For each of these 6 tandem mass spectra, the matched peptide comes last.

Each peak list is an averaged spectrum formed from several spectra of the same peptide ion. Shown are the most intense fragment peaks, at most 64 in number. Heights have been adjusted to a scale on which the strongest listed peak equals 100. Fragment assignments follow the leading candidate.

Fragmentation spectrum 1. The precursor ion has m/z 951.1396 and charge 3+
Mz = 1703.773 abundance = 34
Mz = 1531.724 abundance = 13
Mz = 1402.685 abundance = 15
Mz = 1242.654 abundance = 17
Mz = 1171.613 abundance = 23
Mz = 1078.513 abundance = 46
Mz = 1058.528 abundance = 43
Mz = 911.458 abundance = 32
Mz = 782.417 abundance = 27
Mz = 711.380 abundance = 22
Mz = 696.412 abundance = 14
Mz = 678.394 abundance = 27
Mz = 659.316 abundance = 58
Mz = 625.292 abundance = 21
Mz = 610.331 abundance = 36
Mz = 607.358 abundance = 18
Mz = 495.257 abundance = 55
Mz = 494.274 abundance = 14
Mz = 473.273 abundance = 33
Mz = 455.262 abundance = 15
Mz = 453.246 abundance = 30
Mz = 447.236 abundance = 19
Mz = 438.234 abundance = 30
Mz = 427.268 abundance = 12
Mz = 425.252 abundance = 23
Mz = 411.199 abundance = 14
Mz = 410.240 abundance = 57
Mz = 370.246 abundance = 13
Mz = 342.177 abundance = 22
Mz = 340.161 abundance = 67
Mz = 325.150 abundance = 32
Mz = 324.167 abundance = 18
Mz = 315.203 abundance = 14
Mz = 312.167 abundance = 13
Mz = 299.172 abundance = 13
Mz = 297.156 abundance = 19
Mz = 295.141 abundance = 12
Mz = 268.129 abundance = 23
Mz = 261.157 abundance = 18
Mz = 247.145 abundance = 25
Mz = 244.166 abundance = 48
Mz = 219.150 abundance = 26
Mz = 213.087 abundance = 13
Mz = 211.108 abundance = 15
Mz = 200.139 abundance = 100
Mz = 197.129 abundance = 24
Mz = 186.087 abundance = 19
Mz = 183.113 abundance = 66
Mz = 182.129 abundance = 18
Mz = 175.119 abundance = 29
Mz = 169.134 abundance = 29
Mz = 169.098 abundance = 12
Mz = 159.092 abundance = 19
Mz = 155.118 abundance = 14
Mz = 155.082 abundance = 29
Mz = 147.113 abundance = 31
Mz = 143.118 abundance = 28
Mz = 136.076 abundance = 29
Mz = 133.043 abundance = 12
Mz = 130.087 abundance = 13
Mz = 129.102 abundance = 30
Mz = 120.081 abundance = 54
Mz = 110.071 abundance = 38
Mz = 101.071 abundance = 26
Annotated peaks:
mz,ion
147.113,y_1 +K
244.166,y_2 +P
315.203,y_3 +A
473.273,y_5 +GT
610.331,y_6 +H
711.380,y_7 +T
782.417,y_8 +A
911.458,y_9 +E
1058.528,y_10 +F
1171.613,y_11 +L
1242.654,y_12 +A
1402.685,y_13 +C[+57.0215]
1531.724,y_14 +E
1703.773,y_16 +GD
1078.513,y_21²⁺
342.177,b_4
455.262,b_5 +I
696.412,b_8 +GIA
129.102,y_1-H2O
130.087,y_1-NH3
297.156,y_6-NH3²⁺
211.108,b_2-NH3
268.129,b_3-NH3
324.167,b_4-H2O
325.150,b_4-NH3
438.234,b_5-NH3
494.274,b_6-H2O
495.257,b_6-NH3
607.358,b_7-H2O
678.394,b_8-H2O
101.071,a_1
200.139,a_2
427.268,a_5
155.082,int PG
169.098,int AP
186.087,int AN
261.157,int LF
299.172,int ANI
340.161,int PGAN
453.246,int PGANI
110.071,immonium H
120.081,immonium F
133.043,immonium C(cam)
Ranking:
* QVGGIGIAPGANIGDEC[+57.0215]ALFEATHGTAPK [confident]

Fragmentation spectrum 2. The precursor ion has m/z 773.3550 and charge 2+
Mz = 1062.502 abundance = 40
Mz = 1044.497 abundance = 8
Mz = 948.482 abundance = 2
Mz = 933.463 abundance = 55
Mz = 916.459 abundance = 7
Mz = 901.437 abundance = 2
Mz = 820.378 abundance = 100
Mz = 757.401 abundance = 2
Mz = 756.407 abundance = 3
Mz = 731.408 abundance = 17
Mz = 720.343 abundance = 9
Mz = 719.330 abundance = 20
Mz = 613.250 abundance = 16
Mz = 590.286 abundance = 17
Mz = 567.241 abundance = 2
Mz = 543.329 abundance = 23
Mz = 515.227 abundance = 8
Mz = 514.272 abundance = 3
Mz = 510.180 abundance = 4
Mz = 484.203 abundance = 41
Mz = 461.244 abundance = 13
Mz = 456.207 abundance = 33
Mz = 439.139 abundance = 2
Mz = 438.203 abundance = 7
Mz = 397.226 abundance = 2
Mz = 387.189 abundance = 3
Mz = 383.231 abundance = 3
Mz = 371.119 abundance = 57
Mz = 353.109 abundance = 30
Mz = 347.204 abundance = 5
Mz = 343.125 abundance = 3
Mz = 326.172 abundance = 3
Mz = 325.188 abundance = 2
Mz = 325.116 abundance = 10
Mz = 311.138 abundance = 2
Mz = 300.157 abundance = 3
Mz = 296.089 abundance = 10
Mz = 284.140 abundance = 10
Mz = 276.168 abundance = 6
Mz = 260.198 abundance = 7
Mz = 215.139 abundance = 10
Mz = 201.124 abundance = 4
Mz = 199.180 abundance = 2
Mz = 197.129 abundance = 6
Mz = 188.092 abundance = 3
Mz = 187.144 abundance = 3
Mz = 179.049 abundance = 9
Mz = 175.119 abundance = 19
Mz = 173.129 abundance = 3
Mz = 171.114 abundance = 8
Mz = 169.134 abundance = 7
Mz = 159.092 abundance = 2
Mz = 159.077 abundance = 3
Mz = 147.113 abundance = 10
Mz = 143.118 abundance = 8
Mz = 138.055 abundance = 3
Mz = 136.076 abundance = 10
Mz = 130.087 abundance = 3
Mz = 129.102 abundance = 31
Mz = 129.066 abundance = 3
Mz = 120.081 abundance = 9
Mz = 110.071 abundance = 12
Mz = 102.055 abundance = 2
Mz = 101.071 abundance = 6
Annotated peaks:
mz,ion
175.119,y_1 +R
276.168,y_2 +T
347.204,y_3 +A
461.244,y_4 +N
590.286,y_5 +E
719.330,y_6 +E
820.378,y_7 +T
933.463,y_8 +I
1062.502,y_9 +E
371.119,b_4
484.203,b_5 +L
613.250,b_6 +E
1044.497,y_9-H2O
296.089,b_3-H2O
353.109,b_4-H2O
343.125,a_4
456.207,a_5
143.118,int GL-CO
171.114,int GL
187.144,int IT-CO
197.129,int IT-H2O
215.139,int IT
300.157,int GLE
387.189,int SGLE
102.055,immonium E
720.343,y_6 iso1
Ranking:
* Q[-17.0265]DSGLEITEENATR [confident]

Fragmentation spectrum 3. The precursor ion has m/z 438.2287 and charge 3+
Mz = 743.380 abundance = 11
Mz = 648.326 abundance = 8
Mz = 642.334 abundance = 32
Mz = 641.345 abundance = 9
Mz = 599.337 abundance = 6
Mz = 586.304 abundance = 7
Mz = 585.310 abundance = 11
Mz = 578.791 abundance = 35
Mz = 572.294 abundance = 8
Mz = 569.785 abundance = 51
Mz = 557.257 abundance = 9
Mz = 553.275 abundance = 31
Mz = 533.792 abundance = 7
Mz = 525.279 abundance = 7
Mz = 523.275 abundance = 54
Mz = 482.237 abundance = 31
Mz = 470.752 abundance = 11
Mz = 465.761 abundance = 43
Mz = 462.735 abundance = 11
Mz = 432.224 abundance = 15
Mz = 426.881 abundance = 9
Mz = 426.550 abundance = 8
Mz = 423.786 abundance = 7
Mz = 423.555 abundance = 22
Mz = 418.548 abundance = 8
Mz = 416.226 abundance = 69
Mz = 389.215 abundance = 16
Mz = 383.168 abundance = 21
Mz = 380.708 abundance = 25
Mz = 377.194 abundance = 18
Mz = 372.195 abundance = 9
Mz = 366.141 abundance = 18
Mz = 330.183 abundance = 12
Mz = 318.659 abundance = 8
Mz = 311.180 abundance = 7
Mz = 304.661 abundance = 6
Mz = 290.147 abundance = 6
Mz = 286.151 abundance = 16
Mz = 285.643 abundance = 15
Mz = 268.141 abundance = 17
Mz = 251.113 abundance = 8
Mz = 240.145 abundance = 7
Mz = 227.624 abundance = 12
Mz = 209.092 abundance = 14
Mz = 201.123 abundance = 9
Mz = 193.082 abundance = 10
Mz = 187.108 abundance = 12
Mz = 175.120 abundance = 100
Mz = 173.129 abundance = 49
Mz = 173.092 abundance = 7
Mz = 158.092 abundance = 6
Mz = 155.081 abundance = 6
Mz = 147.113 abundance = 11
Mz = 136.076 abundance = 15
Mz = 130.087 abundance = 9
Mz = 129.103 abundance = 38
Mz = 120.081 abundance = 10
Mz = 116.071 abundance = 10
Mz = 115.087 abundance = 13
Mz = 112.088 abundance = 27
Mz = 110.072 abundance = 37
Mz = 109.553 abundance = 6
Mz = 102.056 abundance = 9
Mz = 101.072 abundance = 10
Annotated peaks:
mz,ion
175.120,y_1 +R
290.147,y_2 +D
389.215,y_3 +V
330.183,y_6²⁺ +GGR
380.708,y_7²⁺ +T
416.226,y_8²⁺ +A
465.761,y_9²⁺ +V
523.275,y_10²⁺ +D
268.141,b_2 +Q[-17.0265]R
383.168,b_3 +D
482.237,b_4 +V
553.275,b_5 +A
462.735,b_9²⁺
569.785,b_11²⁺ +VD
158.092,y_1-NH3
585.310,y_5-NH3
641.345,y_6-H2O
642.334,y_6-NH3
743.380,y_7-NH3
251.113,b_2-NH3
366.141,b_3-NH3
318.659,b_6-H2O²⁺
240.145,a_2
525.279,a_5
432.224,p-H2O³⁺
155.081,int AT-H2O
173.092,int AT
372.195,int TGGR
112.088,immonium R-NH3
586.304,y_5-NH3 iso1
Ranking:
* Q[-17.0265]RDVATGGRVDR [confident]

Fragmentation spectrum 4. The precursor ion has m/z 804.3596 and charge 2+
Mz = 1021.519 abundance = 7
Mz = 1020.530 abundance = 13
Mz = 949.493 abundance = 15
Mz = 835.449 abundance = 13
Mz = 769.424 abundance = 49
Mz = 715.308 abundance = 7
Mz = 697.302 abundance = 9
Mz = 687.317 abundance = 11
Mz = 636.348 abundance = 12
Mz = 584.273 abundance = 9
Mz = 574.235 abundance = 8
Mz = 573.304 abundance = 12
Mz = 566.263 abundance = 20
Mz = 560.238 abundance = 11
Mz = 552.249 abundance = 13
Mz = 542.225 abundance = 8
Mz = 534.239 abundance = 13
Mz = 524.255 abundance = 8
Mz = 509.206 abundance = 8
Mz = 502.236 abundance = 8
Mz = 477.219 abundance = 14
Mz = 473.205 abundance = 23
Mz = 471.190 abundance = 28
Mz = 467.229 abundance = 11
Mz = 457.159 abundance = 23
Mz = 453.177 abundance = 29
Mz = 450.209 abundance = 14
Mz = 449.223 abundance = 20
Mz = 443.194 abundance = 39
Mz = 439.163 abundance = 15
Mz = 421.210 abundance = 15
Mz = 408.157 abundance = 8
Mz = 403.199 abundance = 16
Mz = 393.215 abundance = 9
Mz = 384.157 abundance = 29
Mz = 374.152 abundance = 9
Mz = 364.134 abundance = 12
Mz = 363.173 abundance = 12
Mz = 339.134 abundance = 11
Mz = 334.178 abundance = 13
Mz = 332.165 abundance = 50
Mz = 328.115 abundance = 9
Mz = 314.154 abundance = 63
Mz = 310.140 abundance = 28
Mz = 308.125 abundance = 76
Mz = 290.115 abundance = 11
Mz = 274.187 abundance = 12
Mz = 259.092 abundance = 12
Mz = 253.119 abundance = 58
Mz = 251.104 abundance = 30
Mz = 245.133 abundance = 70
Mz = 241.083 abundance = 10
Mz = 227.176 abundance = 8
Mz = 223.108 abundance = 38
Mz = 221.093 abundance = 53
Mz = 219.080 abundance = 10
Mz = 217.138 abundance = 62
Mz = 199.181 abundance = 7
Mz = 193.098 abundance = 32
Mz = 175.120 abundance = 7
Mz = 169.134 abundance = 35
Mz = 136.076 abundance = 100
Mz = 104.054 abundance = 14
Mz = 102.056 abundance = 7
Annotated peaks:
mz,ion
175.120,y_1 +R
636.348,y_5
835.449,y_7 +AQ
949.493,y_8 +N
1020.530,y_9 +A
328.115,b_3 +Q[-17.0265]SE
457.159,b_4 +E
102.056,immonium E
104.054,immonium M
1021.519,y_9 iso1
Ranking:
* Q[-17.0265]SEEMANAQSFLNR [probable]

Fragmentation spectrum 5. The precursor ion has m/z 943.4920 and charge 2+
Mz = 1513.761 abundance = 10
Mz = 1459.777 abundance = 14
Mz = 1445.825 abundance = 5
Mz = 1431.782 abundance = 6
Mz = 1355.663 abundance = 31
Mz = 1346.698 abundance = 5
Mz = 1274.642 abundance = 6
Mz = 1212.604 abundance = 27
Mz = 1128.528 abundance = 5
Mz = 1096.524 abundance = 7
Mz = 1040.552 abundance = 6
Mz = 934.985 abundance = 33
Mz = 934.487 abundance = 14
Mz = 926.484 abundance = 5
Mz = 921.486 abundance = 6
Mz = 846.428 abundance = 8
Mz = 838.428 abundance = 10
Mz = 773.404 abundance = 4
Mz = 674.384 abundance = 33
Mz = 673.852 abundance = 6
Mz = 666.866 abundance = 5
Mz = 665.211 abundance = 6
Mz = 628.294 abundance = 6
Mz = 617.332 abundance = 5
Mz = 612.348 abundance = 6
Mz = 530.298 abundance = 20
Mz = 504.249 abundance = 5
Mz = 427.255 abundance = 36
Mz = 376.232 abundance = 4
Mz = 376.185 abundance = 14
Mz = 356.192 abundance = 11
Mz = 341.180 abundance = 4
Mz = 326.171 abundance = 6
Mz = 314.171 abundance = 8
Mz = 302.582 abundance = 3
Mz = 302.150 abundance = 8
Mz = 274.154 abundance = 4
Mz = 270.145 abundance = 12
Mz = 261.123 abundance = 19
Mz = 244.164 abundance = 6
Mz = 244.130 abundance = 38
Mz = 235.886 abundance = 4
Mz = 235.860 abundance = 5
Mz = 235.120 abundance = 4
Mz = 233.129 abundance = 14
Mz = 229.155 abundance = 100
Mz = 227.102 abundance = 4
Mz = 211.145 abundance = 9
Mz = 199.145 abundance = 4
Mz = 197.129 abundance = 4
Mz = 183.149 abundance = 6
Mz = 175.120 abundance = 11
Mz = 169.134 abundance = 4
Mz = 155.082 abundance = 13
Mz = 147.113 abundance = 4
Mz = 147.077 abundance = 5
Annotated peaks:
mz,ion
175.120,y_1 +R
674.384,y_6
846.428,y_8 +GD
1274.642,y_11 +WLE
612.348,b_6
1040.552,b_9 +WLE
1212.604,b_11 +GD
1513.761,b_14 +STI
356.192,y_3-NH3
934.487,p-H2O²⁺
934.985,p-NH3²⁺
Ranking:
* RAVGVEWLEGDSTIPTR [probable]

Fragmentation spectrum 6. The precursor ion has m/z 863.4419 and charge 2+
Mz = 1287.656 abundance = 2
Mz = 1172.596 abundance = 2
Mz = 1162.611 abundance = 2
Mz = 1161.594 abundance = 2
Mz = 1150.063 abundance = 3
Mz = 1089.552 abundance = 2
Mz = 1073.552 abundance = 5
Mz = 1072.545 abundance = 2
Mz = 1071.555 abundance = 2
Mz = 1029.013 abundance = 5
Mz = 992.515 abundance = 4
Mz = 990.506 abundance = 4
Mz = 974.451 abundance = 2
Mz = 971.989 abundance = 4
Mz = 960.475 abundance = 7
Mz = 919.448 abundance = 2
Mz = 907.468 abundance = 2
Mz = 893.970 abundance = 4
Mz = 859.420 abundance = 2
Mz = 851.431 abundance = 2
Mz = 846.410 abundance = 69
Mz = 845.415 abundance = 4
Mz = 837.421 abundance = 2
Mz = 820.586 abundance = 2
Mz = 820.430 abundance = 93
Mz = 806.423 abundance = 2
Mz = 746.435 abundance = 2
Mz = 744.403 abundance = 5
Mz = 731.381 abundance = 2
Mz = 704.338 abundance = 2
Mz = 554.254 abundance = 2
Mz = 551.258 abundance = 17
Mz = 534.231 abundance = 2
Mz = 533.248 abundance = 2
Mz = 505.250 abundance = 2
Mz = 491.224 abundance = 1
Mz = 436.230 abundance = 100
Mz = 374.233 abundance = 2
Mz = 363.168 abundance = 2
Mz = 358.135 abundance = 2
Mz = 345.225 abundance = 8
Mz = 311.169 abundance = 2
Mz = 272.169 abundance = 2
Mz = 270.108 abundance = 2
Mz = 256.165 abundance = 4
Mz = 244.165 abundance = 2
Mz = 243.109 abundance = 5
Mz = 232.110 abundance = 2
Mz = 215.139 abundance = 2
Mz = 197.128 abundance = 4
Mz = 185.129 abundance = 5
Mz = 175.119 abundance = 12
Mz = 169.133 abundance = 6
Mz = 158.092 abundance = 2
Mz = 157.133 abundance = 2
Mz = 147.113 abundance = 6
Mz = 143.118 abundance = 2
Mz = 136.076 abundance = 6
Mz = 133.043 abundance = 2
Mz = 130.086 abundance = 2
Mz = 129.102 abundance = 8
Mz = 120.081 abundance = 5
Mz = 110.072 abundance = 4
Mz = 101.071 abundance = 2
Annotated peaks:
mz,ion
175.119,y_1 +R
345.225,y_3 +GI
744.403,y_7
859.420,y_8 +D
960.475,y_9 +T
1073.552,y_10 +I
1287.656,y_12 +DV
197.128,b_2 +PV
311.169,b_3 +N
554.254,b_5 +QD
158.092,y_1-NH3
169.133,a_2
101.071,immonium Q
Ranking:
* PVNQDVITDGLNN[+0.9840]GIR [probable]

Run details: Sample origin: Escherichia coli. The fragments were produced by HCD.